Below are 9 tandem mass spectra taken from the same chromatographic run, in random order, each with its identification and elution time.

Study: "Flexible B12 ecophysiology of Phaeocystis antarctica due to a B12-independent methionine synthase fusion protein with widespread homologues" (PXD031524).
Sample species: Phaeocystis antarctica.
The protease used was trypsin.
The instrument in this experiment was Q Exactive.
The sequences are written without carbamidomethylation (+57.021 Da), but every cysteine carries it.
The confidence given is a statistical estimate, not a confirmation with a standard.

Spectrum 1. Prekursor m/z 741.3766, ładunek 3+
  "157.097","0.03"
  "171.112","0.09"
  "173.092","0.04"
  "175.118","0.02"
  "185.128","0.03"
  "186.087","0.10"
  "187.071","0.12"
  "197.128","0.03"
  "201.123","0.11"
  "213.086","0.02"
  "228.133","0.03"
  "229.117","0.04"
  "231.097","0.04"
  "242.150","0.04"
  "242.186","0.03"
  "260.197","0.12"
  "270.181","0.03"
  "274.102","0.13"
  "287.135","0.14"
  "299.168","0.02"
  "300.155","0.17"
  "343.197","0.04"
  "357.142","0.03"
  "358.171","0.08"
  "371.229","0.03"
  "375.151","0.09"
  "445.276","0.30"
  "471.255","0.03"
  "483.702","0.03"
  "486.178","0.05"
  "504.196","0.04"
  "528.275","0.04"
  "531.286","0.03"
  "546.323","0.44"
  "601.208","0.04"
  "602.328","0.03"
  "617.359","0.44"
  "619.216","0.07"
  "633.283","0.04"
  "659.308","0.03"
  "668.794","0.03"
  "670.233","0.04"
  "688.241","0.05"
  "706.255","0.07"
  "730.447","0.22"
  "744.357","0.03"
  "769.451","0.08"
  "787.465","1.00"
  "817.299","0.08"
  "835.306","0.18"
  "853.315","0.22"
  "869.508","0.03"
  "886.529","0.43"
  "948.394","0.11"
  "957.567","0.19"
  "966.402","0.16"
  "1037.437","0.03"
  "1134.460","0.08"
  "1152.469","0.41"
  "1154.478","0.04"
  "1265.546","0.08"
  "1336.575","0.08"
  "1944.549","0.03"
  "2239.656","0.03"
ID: SGETEDSFIADLAVGLATGQIK, probability 99%
Peak labels: {"internal VG": 157.10, "internal AV": 171.11, "internal AT": 173.09, "internal IA": 185.13, "internal GQ": 186.09, "internal GE": 187.07, "internal DL-28": 201.12, "internal ET-18": 213.09, "internal AVG": 228.13, "internal DL": 229.12, "internal ET": 231.10, "internal QI": 242.15, "y2-18": 242.19, "y2": 260.20, "internal VGL": 270.18, "b3": 274.10, "internal TGQ": 287.14, "internal GQI": 299.17, "internal IAD": 300.16, "internal GLAT": 343.20, "b4-18": 357.14, "internal ATGQ": 358.17, "y3-17": 371.23, "b4": 375.15, "y4": 445.28, "b5-18": 486.18, "b5": 504.20, "y5": 546.32, "b6-18": 601.21, "y6": 617.36, "b6": 619.22, "b7-18": 688.24, "b7": 706.26, "y7": 730.45, "y8-18": 769.45, "y8": 787.47, "b8-18": 835.31, "b8": 853.32, "y9-17": 869.51, "y9": 886.53, "b9-18": 948.39, "y10": 957.57, "b9": 966.40, "b10": 1037.44, "b11-18": 1134.46, "b11": 1152.47, "b12": 1265.55, "b13": 1336.58}
RT: 112.8 min

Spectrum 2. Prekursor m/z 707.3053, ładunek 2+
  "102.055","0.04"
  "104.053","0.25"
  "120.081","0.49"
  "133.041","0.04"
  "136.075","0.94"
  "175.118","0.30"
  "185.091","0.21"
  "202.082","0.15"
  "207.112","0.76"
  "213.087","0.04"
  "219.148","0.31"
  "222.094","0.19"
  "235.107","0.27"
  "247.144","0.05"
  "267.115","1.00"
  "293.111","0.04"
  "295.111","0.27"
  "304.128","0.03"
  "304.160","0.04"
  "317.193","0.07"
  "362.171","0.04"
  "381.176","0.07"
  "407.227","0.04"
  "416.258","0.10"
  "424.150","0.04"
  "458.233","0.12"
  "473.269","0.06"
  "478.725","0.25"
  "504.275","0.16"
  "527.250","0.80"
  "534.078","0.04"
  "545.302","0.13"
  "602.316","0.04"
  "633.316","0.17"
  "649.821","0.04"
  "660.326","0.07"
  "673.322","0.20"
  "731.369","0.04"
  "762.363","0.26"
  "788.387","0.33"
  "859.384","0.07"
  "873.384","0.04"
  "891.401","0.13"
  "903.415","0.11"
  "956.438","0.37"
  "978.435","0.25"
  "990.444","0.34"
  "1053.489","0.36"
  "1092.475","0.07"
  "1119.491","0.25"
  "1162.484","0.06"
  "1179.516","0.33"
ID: MYESDGADEVAAR, probability 90%
Peak labels: {"imm. E": 102.06, "imm. M": 104.05, "imm. Y": 136.08, "y1": 175.12, "a2": 267.12, "b2": 295.11, "y3": 317.19, "y4": 416.26, "b3": 424.15, "y5": 545.30, "y6": 660.33, "y7": 731.37, "y8": 788.39, "y9": 903.42, "y10": 990.44, "y11": 1119.49}
RT: 28.6 min

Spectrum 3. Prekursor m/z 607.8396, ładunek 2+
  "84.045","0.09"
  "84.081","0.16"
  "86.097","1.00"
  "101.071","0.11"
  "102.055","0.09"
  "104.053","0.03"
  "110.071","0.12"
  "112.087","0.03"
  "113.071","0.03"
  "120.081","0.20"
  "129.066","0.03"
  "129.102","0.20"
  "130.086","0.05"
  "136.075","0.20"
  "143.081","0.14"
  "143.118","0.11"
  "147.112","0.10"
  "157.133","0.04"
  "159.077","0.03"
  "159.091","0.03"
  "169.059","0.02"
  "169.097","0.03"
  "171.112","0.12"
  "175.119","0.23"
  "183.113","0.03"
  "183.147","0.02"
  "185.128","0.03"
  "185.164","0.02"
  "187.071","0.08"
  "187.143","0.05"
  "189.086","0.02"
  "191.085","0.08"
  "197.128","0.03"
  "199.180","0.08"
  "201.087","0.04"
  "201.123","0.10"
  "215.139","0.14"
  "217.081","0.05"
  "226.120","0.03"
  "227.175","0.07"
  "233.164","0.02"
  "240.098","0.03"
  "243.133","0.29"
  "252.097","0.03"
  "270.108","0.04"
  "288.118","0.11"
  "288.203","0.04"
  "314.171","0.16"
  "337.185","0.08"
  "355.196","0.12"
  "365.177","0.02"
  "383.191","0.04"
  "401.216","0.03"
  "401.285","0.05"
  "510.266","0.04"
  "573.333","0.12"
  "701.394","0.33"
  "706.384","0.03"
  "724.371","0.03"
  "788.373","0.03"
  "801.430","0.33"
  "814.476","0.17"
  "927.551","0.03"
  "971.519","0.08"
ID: EGTLIQGDIIR, probability 99%
Peak labels: {"imm. E-18": 84.05, "imm. L/I": 86.10, "imm. Q": 101.07, "a1": 102.06, "imm. R-17": 112.09, "a2": 159.08, "b2-18": 169.06, "y1": 175.12, "b2": 187.07, "b3-18": 270.11, "b3": 288.12, "y2": 288.20, "b4-18": 383.19, "y3": 401.29, "y5": 573.33, "y6": 701.39, "y7": 814.48, "y8": 927.55}
RT: 59.5 min

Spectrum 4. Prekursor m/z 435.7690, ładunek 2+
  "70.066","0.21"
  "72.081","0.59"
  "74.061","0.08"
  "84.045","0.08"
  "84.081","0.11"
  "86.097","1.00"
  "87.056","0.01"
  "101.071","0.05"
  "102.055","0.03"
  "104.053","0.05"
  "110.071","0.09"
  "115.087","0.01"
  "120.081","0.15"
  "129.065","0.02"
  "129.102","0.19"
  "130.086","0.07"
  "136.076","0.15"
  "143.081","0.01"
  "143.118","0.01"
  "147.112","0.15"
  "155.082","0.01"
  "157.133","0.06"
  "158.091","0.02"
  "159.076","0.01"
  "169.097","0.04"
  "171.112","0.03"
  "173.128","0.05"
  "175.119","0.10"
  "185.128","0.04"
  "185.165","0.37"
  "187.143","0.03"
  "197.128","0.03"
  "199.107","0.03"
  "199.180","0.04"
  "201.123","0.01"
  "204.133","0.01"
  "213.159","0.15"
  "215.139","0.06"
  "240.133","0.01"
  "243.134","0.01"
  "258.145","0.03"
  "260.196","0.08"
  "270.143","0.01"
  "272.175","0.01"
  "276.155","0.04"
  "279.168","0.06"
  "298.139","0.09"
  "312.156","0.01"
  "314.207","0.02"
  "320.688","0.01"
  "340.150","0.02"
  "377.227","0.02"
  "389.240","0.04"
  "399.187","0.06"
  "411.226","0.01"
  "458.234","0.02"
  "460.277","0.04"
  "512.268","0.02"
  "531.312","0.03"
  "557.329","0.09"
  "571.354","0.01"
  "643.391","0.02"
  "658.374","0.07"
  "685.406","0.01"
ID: VLTPAEIK, probability 99%
Peak labels: {"imm. P": 70.07, "imm. V": 72.08, "imm. T": 74.06, "imm. E-18": 84.05, "imm. K-17": 84.08, "imm. L/I": 86.10, "imm. E": 102.06, "y1-18": 129.10, "y1-17": 130.09, "y1": 147.11, "internal PA": 169.10, "internal TP-28": 171.11, "a2": 185.17, "internal LT-28": 187.14, "internal LT-18": 197.13, "internal TP": 199.11, "b2": 213.16, "internal LT": 215.14, "internal EI": 243.13, "y2": 260.20, "internal TPA": 270.14, "y5^2+": 279.17, "internal PAE": 298.14, "b3": 314.21, "y6-18^2+": 320.69, "y7-18^2+": 377.23, "y3": 389.24, "internal TPAE": 399.19, "internal PAEI": 411.23, "y4": 460.28, "y5": 557.33, "y6": 658.37}
RT: 35.5 min

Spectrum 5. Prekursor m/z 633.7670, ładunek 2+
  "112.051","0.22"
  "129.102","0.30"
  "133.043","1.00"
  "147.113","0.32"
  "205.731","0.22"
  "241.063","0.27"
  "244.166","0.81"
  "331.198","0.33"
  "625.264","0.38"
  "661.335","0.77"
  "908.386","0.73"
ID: CPTSCGLCSPK, probability 99%
Peak labels: {"y1-18": 129.10, "a1": 133.04, "y1": 147.11, "y2": 244.17, "y3": 331.20, "y6": 661.34}
RT: 23.1 min

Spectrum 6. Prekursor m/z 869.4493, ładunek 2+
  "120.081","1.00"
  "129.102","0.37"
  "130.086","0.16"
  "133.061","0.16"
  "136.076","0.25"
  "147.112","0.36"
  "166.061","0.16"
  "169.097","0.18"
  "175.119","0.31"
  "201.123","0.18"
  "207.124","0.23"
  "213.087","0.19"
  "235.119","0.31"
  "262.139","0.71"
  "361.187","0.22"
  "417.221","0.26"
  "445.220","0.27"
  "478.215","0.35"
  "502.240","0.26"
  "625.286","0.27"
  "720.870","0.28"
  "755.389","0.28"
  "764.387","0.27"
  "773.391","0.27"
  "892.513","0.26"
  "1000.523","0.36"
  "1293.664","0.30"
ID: [Gln->pyro-Glu]-QVPHGGTLINLFSEDK, probability 90%
Peak labels: {"imm. F": 120.08, "y1-18": 129.10, "y1-17": 130.09, "y1": 147.11, "internal PH-28": 207.12, "internal PH": 235.12, "y2": 262.14, "a4": 417.22, "b4": 445.22, "y4": 478.22, "b5": 502.24, "y5": 625.29, "b8-18": 755.39, "y14^2+": 764.39, "b8": 773.39, "b10": 1000.52, "y12": 1293.66}
RT: 93.9 min

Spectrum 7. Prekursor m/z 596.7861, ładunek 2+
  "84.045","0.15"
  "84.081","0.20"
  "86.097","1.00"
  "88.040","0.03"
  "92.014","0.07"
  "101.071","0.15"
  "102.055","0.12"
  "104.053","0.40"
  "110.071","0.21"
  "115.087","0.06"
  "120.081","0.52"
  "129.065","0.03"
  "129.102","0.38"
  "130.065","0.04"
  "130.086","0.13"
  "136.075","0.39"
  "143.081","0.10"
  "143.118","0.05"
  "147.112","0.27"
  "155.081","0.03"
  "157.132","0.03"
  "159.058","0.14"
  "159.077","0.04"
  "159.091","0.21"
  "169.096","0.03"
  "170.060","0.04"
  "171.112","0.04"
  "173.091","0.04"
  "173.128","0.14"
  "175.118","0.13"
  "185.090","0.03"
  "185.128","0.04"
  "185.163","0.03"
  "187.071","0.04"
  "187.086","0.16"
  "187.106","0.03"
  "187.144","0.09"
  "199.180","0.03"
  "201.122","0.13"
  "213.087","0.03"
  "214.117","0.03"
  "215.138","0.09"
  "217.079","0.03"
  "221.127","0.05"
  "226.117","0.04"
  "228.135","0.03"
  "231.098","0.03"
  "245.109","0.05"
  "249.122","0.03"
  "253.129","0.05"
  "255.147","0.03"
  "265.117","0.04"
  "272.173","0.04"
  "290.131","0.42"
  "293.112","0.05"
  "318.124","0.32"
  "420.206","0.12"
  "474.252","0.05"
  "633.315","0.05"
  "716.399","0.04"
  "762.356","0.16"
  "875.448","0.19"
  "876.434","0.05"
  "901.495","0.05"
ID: MWIENVTGDK, probability 98%
Peak labels: {"imm. E-18": 84.05, "imm. K-17": 84.08, "imm. L/I": 86.10, "imm. D": 88.04, "imm. E": 102.06, "imm. M": 104.05, "y1-18": 129.10, "y1-17": 130.09, "y1": 147.11, "internal TG": 159.08, "imm. W": 159.09, "internal VT-28": 173.13, "internal VT": 201.12, "internal NV": 214.12, "y2-17": 245.11, "a2": 290.13, "b2": 318.12, "y4": 420.21, "y6": 633.32, "y7": 762.36, "y8": 875.45}
RT: 61.3 min

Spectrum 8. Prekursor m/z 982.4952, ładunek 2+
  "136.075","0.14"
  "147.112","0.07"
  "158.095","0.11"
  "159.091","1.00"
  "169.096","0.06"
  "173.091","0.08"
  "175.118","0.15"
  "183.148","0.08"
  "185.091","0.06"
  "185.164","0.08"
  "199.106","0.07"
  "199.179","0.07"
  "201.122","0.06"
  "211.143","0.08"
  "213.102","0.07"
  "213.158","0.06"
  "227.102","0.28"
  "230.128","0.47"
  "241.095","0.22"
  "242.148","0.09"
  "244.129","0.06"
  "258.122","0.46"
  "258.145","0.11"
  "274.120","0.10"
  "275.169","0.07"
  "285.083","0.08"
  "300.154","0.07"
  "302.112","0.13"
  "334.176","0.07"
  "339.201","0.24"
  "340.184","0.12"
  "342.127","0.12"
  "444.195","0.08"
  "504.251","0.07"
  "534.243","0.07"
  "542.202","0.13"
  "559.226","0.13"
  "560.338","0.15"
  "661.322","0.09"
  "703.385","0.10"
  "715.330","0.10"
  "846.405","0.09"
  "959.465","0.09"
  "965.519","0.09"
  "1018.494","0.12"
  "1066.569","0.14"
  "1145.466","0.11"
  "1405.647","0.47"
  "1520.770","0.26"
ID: WAWDPELTEYITAIQK, probability 99%
Peak labels: {"imm. Y": 136.08, "y1": 147.11, "imm. W": 159.09, "internal TA": 173.09, "internal PE-28": 199.11, "internal PE": 227.10, "a2": 230.13, "internal IQ": 242.15, "b2": 258.12, "y2-17": 258.15, "y2": 275.17, "internal WD": 302.11, "internal PEL": 340.18, "internal DPE": 342.13, "b3": 444.20, "b4": 559.23, "y5": 560.34, "y8": 965.52, "y9": 1066.57, "y13": 1520.77}
RT: 106.9 min

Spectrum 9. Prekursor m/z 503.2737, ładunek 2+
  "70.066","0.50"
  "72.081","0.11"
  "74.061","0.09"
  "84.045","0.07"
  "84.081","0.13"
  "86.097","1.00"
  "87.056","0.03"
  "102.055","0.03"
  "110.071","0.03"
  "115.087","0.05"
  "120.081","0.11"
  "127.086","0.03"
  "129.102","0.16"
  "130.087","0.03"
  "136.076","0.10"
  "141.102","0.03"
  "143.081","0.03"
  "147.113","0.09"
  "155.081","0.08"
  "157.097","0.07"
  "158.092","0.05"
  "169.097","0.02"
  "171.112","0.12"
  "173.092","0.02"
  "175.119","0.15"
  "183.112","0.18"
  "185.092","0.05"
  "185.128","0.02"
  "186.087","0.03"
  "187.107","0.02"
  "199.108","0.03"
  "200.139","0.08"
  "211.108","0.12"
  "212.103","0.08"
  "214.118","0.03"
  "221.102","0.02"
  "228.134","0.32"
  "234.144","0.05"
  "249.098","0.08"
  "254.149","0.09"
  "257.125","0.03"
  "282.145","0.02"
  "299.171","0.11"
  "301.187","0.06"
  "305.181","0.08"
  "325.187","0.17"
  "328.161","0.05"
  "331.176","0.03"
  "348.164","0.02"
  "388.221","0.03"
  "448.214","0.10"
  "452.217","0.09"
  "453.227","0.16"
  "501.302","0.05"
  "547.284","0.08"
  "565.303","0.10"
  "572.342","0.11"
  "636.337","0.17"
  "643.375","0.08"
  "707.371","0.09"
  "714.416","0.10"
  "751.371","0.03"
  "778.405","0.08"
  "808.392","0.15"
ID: LNAAAIM[Oxidation]ASK, probability 99%
Peak labels: {"imm. K-17": 84.08, "imm. L/I": 86.10, "imm. N": 87.06, "y1-18": 129.10, "y1-17": 130.09, "y1": 147.11, "a2": 200.14, "b2-17": 211.11, "internal AAA": 214.12, "b2": 228.13, "y2": 234.14, "internal NAA": 257.13, "b3-17": 282.15, "b3": 299.17, "y3": 305.18, "internal NAAA": 328.16, "y4-64": 388.22, "y4": 452.22, "y5-64": 501.30, "y5-18": 547.28, "y5": 565.30, "y6-64": 572.34, "y6": 636.34, "y7-64": 643.38, "y7": 707.37, "y8-64": 714.42, "y8": 778.41}
RT: 27.4 min